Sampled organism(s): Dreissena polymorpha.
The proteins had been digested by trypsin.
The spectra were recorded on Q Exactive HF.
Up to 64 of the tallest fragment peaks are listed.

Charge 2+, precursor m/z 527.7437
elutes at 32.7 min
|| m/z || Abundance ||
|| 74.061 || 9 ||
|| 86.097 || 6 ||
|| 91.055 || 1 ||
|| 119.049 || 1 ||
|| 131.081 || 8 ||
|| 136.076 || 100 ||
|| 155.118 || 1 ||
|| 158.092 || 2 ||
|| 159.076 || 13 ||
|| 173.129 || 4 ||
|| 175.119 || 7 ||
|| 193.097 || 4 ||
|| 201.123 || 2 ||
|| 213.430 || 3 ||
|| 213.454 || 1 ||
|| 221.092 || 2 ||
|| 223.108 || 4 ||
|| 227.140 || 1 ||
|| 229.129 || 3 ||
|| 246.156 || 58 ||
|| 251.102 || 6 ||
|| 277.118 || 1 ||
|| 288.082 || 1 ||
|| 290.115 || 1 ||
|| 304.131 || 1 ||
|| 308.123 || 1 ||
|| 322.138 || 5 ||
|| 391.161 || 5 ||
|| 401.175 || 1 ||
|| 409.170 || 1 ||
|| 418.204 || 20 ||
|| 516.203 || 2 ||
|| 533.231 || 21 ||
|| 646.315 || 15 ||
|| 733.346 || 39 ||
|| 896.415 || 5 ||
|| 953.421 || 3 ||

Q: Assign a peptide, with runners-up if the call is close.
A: TGYSIDGDAR
Match confidence: 99%
Also possible: none close

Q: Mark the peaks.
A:
- y1, 175.119
- y2, 246.156
- y4, 418.204
- y5, 533.231
- y6, 646.315
- y7, 733.346
- y8, 896.415
- b2, 159.076
- b3, 322.138
- b4, 409.170
- y1-NH3, 158.092
- y2-NH3, 229.129
- y4-NH3, 401.175
- y5-NH3, 516.203
- b3-H2O, 304.131
- b4-H2O, 391.161
- a1, 74.061
- a2, 131.081
- int. SI-CO, 173.129
- int. GY-CO, 193.097
- int. SI, 201.123
- int. GY, 221.092
- int. YS-CO, 223.108
- int. YS, 251.102
- int. DGD, 288.082
- int. GYS-H2O, 290.115
- int. GYS, 308.123
- Imm-L/I, 86.097
- Imm-Y, 136.076

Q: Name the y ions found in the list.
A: y1, y2, y4, y5, y6, y7 and y8.

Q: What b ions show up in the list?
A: b2, b3 and b4.